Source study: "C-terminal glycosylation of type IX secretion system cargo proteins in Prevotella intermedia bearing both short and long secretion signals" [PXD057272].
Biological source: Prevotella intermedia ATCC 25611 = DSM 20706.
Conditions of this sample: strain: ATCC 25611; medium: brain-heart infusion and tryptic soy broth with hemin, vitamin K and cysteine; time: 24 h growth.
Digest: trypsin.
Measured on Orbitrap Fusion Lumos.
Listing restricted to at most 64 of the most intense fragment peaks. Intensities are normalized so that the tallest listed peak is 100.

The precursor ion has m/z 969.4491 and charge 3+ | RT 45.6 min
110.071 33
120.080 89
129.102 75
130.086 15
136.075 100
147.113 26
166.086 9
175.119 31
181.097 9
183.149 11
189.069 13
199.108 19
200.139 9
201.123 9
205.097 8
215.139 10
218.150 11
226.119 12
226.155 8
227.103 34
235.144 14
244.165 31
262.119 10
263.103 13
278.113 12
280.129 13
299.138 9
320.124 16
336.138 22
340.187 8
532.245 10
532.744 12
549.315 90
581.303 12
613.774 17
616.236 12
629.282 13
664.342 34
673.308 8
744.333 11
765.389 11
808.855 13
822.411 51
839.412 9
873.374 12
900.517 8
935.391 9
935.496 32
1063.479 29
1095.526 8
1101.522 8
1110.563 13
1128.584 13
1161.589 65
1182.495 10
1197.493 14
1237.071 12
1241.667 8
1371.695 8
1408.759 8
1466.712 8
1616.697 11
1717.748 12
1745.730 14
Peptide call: MGFVGYRHDYFGGEEPEIGTN[Deamidated]GFGLR
Estimated probability: 99%
Lower-ranked matches: none close
Modifications: deamidation on N21
Mass error: +4.3 ppm
Backbone bonds with an ion: 13 of 25
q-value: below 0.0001
Observed mass: 2905.325 Da
Explained peaks:
110.071 33 Imm-H
120.080 89 Imm-F
129.102 75 unassigned
130.086 15 unassigned
136.075 100 Imm-Y
147.113 26 unassigned
166.086 9 unassigned
175.119 31 y(1)
181.097 9 unassigned
183.149 11 unassigned
189.069 13 b(2)
199.108 19 int(EP-CO)
200.139 9 unassigned
201.123 9 unassigned
205.097 8 int(GF)
215.139 10 unassigned
218.150 11 unassigned
226.119 12 unassigned
226.155 8 unassigned
227.103 34 int(EP)
235.144 14 unassigned
244.165 31 unassigned
262.119 10 int(FGG)
263.103 13 unassigned
278.113 12 unassigned
280.129 13 unassigned
299.138 9 unassigned
320.124 16 int(N[Deamidated]GF)
336.138 22 b(3)
340.187 8 int(PEI)
532.245 10 b(9) 2+
532.744 12 b(9) 2+ M+1
549.315 90 y(5)
581.303 12 y(11) 2+
613.774 17 b(10) 2+
616.236 12 unassigned
629.282 13 unassigned
664.342 34 y(6)
673.308 8 unassigned
744.333 11 b(13) 2+
765.389 11 y(7)
808.855 13 b(14) 2+
822.411 51 y(8)
839.412 9 unassigned
873.374 12 b(15) 2+
900.517 8 unassigned
935.391 9 unassigned
935.496 32 y(9)
1063.479 29 b(9)
1095.526 8 unassigned
1101.522 8 unassigned
1110.563 13 unassigned
1128.584 13 unassigned
1161.589 65 y(11)
1182.495 10 unassigned
1197.493 14 unassigned
1237.071 12 unassigned
1241.667 8 unassigned
1371.695 8 unassigned
1408.759 8 unassigned
1466.712 8 unassigned
1616.697 11 b(14)
1717.748 12 a(15)
1745.730 14 b(15)